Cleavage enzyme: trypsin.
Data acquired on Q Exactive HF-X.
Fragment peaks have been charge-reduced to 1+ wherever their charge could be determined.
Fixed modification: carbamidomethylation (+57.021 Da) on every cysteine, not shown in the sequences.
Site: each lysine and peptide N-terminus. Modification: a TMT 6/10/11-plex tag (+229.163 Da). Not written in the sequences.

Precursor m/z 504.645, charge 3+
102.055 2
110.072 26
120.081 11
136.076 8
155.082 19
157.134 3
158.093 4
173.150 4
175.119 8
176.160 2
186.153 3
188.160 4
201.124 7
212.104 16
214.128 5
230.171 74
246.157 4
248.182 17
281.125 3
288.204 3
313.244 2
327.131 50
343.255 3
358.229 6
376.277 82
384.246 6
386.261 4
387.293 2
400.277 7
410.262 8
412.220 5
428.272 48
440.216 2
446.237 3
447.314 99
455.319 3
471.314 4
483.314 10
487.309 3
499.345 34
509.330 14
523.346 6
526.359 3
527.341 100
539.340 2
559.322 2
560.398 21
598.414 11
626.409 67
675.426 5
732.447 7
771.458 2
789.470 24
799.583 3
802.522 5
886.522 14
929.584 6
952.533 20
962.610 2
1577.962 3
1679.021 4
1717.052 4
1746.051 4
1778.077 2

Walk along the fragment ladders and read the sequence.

The uncharged mass of the precursor at m/z 504.645 (3+) is 1510.913 Da.

The y series goes from the C-terminus, and its starting value is water plus a proton (19.018):
y1 376.277: +357.259 = K(+229.16)
y2 447.314: +71.037 = A
y3 560.398: +113.084 = L/I
y4 675.426: +115.028 = D
y5 732.447: +57.021 = G
y6 789.470: +57.023 = G
y7 886.522: +97.052 = P
MH+ exceeds the last y ion by 625.40, corresponding to a gap (residues unknown)

b ions, from the N-terminus, starting at a proton (1.007):
b2 428.272: +427.265 = a gap, perhaps P + T, after taking off the terminal +229.16
b3 527.341: +99.069 = V
b4 626.409: +99.068 = V
b 952.533: +326.124 = tentatively Y + Y
Going from the last b ion to the whole peptide (MH+ minus water): 541.38 = a gap (residues unknown)

These singly charged ions give only part of the sequence: {427.265}VVPGGDLAK. L = Leu or Ile.

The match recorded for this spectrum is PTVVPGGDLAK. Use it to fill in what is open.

(tmt)-PT weighs 427.263, for the gap of 427.265.
Its calculated mass is 1510.912 Da, and the precursor gives 1510.913.

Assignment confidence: 99%
Matched peaks: 155.082 = int. PG, 201.124 = int. TV, 212.104 = int. PGG, 230.171 = tag ion, 327.131 = int. PGGD, 376.277 = y1, 400.277 = a2, 410.262 = b2-H2O, 428.272 = b2, 440.216 = int. PGGDL, 447.314 = y2, 499.345 = a3, 509.330 = b3-H2O, 527.341 = b3, 560.398 = y3, 598.414 = a4, 626.409 = b4, 675.426 = y4, 732.447 = y5, 771.458 = y6-H2O, 789.470 = y6, 886.522 = y7, 952.533 = b8